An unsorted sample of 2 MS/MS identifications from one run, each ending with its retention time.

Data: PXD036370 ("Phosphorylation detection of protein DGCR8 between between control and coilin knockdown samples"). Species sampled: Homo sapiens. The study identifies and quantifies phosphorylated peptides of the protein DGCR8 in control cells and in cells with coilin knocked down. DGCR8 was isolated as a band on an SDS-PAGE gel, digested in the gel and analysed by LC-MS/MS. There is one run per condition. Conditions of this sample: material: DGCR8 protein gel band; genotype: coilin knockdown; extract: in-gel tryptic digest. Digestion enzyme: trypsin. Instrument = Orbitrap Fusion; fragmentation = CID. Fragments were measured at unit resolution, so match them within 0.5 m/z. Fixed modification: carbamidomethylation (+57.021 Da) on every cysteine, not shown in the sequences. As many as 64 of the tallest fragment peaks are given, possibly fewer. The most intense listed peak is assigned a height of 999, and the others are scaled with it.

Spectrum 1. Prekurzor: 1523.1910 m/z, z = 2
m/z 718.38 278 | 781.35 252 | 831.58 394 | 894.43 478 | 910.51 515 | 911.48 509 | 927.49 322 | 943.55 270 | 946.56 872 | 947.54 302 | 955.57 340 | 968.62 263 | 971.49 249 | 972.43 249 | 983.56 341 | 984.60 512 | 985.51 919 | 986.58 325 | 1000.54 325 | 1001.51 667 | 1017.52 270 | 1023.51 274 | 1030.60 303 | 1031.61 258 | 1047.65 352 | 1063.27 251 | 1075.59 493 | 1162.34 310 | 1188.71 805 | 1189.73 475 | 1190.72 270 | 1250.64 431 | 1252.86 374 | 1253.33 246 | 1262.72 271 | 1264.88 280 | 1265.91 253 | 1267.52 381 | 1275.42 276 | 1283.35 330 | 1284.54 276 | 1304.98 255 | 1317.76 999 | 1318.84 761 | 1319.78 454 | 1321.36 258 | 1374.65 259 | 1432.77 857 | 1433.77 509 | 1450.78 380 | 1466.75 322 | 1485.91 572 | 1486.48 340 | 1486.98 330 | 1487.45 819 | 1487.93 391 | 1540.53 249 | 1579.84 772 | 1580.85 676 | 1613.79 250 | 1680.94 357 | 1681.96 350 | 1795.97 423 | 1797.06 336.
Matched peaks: 718.38 is b6+, 781.35 is y8+, 831.58 is b7+, 894.43 is y9+, 946.56 is b8+, 947.54 is b8+ isotope, 1023.51 is y10+, 1047.65 is a9+, 1075.59 is b9+, 1188.71 is b10+, 1189.73 is b10+ isotope, 1250.64 is y12+, 1317.76 is b11+, 1318.84 is b11+ isotope, 1432.77 is b12+, 1433.77 is b12+ isotope, 1466.75 is y14+, 1579.84 is b13+, 1580.85 is b13+ isotope, 1613.79 is y15+, 1680.94 is b14+, 1681.96 is b14+ isotope, 1795.97 is b15+, 1797.06 is b15+ isotope
Hits:
- RVEYAVLDELEDFTDNLELDEEGAGGF | 99%
RT (min): 99.6

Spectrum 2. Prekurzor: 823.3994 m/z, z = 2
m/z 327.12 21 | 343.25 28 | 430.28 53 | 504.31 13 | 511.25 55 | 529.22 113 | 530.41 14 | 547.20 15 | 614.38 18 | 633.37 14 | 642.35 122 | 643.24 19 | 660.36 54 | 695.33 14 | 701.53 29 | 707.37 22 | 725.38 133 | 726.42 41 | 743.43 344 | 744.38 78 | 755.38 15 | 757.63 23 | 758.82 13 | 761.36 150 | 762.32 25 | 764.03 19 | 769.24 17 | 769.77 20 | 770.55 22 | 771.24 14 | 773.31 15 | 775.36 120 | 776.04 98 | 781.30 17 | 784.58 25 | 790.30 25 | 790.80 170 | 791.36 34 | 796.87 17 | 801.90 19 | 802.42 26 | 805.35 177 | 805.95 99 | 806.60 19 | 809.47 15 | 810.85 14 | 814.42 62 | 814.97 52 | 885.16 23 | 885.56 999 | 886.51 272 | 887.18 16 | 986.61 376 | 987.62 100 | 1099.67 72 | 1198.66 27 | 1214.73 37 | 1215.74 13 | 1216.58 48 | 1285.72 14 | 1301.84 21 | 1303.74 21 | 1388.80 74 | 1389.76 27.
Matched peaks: 327.12 is b3-H2O+, 343.25 is y3+, 430.28 is y4+, 529.22 is b5-H2O+, 530.41 is b5-H2O+ isotope, 642.35 is b6-H2O+, 660.36 is b6+, 701.53 is y7+, 743.43 is b7-H2O+, 761.36 is b7+, 762.32 is b7+ isotope, 770.55 is y8-H2O+, 814.42 is precursor-H2O++, 885.56 is y9+, 886.51 is y9+ isotope, 986.61 is y10+, 987.62 is y10+ isotope, 1099.67 is y11+, 1198.66 is b12-H2O+, 1214.73 is y12+, 1215.74 is y12+ isotope, 1216.58 is b12+, 1301.84 is y13+, 1303.74 is b13+, 1388.80 is y14+, 1389.76 is y14+ isotope
Hits:
- EQSSDLTPSGDVSPVK | 99%
RT (min): 27.3